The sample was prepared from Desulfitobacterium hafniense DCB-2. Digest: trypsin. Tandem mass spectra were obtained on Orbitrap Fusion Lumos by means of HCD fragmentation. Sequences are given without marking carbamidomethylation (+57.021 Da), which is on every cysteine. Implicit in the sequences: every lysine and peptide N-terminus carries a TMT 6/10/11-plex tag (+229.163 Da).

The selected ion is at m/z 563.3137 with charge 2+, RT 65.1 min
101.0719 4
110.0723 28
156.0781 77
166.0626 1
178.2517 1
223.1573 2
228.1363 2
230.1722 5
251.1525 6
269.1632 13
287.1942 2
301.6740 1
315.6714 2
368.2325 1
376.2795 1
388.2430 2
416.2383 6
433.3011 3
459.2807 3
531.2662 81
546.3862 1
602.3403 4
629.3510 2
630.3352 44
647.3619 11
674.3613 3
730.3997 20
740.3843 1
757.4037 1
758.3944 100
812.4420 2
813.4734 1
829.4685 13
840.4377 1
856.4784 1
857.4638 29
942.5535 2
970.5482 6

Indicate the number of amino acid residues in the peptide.
Residues: 8.

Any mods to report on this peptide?
None.

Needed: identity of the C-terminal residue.
Histidine [H].

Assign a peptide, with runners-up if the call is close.
GEDVQVLH (99%)

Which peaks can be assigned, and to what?
m/z 101.0719: immonium Q
m/z 110.0723: immonium H
m/z 156.0781: y1
m/z 228.1363: internal VQ
m/z 230.1722: tag ion
m/z 251.1525: y2-H2O
m/z 269.1632: y2
m/z 287.1942: b1
m/z 368.2325: y3
m/z 388.2430: a2
m/z 416.2383: b2
m/z 531.2662: b3
m/z 602.3403: a4
m/z 630.3352: b4
m/z 730.3997: a5
m/z 740.3843: b5-H2O
m/z 758.3944: b5
m/z 829.4685: a6
m/z 840.4377: b6-NH3
m/z 857.4638: b6
m/z 942.5535: a7
m/z 970.5482: b7

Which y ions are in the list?
y1, y2 and y3.

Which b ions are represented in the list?
b1, b2, b3, b4, b5, b6 and b7.